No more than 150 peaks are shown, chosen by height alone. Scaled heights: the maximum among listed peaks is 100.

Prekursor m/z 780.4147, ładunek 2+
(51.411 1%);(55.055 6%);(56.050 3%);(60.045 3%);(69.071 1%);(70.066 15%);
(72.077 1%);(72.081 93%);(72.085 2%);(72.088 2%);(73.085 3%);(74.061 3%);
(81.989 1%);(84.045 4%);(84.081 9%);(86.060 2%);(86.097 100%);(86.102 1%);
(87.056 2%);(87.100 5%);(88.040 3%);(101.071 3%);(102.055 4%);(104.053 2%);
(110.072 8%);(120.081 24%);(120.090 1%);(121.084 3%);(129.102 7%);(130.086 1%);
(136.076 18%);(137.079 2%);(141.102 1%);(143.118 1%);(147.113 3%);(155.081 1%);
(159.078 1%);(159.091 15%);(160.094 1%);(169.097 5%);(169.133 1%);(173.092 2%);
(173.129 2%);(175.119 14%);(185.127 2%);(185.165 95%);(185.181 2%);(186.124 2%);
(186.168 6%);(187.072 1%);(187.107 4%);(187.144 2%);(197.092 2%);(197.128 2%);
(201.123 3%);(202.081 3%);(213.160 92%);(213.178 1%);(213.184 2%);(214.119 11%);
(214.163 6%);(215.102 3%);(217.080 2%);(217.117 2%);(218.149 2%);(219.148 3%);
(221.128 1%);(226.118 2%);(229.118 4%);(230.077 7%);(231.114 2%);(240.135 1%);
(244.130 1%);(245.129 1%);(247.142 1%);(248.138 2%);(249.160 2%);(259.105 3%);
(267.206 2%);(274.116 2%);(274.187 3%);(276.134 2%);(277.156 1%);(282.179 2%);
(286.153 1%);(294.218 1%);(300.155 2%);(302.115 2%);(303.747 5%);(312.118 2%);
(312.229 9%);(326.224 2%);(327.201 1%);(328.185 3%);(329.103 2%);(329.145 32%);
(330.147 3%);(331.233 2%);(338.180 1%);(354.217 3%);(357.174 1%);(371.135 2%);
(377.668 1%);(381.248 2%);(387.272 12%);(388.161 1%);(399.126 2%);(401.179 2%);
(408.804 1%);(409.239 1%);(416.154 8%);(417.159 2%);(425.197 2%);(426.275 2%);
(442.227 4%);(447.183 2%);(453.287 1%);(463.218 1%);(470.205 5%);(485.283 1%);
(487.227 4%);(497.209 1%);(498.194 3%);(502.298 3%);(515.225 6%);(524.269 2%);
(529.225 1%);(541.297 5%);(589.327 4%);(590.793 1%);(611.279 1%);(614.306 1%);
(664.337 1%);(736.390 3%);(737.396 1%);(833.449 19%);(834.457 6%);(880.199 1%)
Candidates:
1. VIVNDWPFSDLVR (secure, 99%)
Mass error: +0.3 ppm
Explained intensity: 74%
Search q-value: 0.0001
Marked peaks: 175.12: y1, 274.19: y2, 387.27: y3, 502.30: y4, 589.33: y5, 833.45: y7, 213.16: b2, 312.23: b3, 426.28: b4, 541.30: b5, 294.22: b3-H2O, 524.27: b5-NH3, 185.17: a2, 186.12: int VN-CO, 201.12: int DL-CO, 202.08: int ND-CO, 214.12: int VN, 229.12: int DL, 230.08: int ND, 245.13: int PF, 302.12: int DW, 327.20: int IVN, 328.19: int DLV, 329.15: int VND, 416.15: int NDW, 442.23: int IVND, 463.22: int FSDL, 515.23: int VNDW, 60.05: imm(S), 70.07: imm(P), 72.08: imm(V), 86.10: imm(L/I), 87.06: imm(N), 88.04: imm(D), 120.08: imm(F), 159.09: imm(W), 73.09: imm(V) iso1, 87.10: imm(L/I) iso1, 121.08: imm(F) iso1, 160.09: imm(W) iso1, 186.17: a2 iso1, 330.15: int VND iso1, 417.16: int NDW iso1, 834.46: y7 iso1

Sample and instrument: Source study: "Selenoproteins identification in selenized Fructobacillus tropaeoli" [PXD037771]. Derived from Fructobacillus tropaeoli. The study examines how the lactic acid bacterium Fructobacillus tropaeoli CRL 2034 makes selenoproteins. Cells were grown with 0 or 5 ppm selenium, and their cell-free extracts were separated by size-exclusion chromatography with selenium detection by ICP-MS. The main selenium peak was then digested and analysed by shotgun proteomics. The sample: strain: CRL 2034; material: cell-free extract; medium: MRSf; time: 24 h growth; extract: size-exclusion chromatography selenium peak fraction, trypsin digest. The proteins were cleaved with trypsin. Setup: Q Exactive HF, HCD.